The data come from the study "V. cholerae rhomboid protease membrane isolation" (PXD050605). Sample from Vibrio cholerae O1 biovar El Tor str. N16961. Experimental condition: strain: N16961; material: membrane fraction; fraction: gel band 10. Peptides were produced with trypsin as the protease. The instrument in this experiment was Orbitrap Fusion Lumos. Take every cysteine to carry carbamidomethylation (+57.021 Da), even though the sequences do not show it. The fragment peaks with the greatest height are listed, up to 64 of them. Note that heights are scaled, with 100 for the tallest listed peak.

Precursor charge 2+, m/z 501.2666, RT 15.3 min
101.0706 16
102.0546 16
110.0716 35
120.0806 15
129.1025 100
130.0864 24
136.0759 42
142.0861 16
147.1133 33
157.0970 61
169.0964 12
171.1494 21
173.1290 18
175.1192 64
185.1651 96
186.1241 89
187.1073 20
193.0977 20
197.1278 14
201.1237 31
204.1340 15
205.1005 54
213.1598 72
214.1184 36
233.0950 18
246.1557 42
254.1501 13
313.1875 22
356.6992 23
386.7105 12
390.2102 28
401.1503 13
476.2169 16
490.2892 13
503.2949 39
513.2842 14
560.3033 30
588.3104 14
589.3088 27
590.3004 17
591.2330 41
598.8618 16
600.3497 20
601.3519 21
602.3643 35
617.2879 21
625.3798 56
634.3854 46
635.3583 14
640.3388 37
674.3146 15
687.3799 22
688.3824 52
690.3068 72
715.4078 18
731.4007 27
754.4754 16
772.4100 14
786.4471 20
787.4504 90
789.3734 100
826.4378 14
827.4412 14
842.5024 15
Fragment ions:
- y1, 175.1192
- y2, 246.1557
- y5, 591.2330
- y6, 690.3068
- y7, 789.3734
- b2, 213.1598
- a2, 185.1651
Sequence: VLVVDDDAR
Conf.: 99%
Close rivals: none in contention
Monoisotopic mass: 1000.5189 Da | Error: -0.3 ppm | Bond coverage: 5 of 8 | Protein match: DNA-binding dual transcriptional regulator OmpR (VC_2714, Q9KNL8) | Measured neutral mass: 1000.519 Da